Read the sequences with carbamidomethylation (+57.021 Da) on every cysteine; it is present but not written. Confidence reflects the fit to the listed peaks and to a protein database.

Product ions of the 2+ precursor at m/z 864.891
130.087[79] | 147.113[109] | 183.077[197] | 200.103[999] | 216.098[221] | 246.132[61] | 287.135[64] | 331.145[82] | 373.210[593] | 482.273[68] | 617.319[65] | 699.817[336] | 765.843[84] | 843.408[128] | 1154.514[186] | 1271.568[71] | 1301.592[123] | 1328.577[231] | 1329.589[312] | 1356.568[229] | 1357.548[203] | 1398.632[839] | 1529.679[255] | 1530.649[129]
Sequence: AQMPFGSNEQPFPEK + a sodium ion in place of a proton (+21.982 Da) (site open)
Confidence: probable, 90%
Protein's organism: Brucella abortus
Observed mass: 1727.767 Da
What each peak is:
| m/z | ion |
|---|---|
| 147.113 | y1 |
| 373.210 | y3 |
| 1154.514 | y10 |
| 1301.592 | y11 |
| 1398.632 | y12 |
| 699.817 | y12++ |
| 1529.679 | y13 |
| 200.103 | b2 |
| 331.145 | b3 |
| 1356.568 | b12 |
| 130.087 | y1-NH3 |
| 183.077 | b2-NH3 |
| 1328.577 | a12 |
| 1329.589 | a12 isotope |

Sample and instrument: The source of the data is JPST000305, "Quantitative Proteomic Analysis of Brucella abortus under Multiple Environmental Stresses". The sample was taken from Brucella abortus. Recorded for this sample: strain: 104-M; material: cells. Peptides were produced with trypsin as the protease. The measurements were made on Q Exactive.